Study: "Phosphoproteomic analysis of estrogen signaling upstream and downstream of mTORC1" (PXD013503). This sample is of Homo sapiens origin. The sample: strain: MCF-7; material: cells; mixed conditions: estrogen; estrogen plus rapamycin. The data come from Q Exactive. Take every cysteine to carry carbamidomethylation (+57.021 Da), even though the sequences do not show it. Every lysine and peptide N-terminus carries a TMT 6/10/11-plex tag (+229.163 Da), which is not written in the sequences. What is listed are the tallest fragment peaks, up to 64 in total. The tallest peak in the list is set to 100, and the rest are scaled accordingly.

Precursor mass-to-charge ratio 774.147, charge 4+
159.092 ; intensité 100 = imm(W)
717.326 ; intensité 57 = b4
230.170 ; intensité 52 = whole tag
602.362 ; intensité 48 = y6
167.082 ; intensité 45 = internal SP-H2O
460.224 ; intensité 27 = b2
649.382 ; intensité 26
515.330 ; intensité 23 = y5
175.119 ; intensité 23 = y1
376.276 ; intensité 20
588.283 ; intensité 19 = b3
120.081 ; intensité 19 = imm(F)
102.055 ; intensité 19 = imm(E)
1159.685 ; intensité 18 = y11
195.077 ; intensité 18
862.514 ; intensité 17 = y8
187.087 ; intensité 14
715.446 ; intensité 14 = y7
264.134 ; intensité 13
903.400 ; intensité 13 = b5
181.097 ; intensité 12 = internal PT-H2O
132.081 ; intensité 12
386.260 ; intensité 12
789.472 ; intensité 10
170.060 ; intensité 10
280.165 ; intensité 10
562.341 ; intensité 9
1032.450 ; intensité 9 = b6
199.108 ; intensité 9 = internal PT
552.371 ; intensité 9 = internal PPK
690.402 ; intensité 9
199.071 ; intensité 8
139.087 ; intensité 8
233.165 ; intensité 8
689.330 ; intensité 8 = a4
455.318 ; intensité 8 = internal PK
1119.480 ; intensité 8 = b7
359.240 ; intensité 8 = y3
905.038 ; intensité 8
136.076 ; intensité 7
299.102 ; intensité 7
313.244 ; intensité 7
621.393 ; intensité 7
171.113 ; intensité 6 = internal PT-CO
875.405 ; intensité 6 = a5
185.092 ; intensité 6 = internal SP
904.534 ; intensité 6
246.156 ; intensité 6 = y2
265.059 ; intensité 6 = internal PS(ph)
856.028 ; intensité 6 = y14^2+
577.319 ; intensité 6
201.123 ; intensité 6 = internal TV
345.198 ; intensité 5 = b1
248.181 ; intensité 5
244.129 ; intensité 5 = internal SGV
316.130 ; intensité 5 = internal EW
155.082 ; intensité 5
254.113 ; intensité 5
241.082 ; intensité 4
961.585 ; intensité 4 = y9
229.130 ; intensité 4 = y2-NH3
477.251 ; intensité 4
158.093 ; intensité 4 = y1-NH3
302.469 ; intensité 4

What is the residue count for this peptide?
Residue count: 23.

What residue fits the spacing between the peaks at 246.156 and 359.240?
Delta = 113.084; match: leucine or isoleucine (L/I) (residue mass 113.084).

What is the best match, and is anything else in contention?
DDQEWESPS(ph)PPKPTVFISGVIAR
Chance of being right: 0.85
Runners-up: DDQEWES(ph)PSPPKPTVFISGVIAR (prob. 0.10)
Same sequence; the site is what is uncertain.

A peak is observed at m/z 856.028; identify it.
The peak at m/z 856.028 belongs to y14^2+, i.e. the last 14 residues (PPKPTVFISGVIAR), charge 2+.

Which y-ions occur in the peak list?
y1, y2, y3, y5, y6, y7, y8, y9, y11 and y14.